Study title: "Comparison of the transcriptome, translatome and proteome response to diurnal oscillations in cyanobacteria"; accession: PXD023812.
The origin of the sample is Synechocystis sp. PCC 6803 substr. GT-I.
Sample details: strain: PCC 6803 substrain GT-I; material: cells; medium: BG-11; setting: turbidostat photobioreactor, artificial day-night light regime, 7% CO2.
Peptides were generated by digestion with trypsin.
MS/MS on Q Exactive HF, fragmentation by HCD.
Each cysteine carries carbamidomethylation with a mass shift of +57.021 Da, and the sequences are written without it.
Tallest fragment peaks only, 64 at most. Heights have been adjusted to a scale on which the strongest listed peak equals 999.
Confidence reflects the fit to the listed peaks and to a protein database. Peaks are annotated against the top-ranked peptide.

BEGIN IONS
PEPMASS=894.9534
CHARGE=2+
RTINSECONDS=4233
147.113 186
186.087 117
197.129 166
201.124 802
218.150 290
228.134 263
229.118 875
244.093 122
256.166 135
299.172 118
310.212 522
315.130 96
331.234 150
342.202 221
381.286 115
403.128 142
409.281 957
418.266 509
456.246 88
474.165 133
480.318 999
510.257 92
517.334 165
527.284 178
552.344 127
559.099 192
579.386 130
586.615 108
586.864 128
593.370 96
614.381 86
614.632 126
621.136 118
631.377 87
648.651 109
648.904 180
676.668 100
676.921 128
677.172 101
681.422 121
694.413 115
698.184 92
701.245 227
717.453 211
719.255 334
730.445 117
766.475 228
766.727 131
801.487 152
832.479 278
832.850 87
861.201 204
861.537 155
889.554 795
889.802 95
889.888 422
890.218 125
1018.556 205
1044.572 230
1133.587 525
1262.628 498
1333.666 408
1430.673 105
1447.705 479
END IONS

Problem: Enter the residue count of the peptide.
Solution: It has 16 residues.

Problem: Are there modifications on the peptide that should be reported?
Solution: None.

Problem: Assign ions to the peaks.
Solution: 147.113 (y1 +K), 218.150 (y2 +A), 331.234 (y3 +L), 418.266 (y4 +S), 517.334 (y5 +V), 717.453 (y7 +SL), 832.479 (y8 +D), 1018.556 (y9 +W), 1133.587 (y10 +D), 1262.628 (y11 +E), 1333.666 (y12 +A), 1447.705 (y13 +N), 229.118 (b2 +DL), 342.202 (b3 +L), 456.246 (b4 +N), 527.284 (b5 +A), 1430.673 (y13-17), 510.257 (b5-17), 201.124 (a2), 186.087 (int NA), 228.134 (int LN), 299.172 (int LNA), 315.130 (int NAE)

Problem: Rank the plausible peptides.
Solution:
- DLLNAEDWDSLVSLAK (prob. 0.99)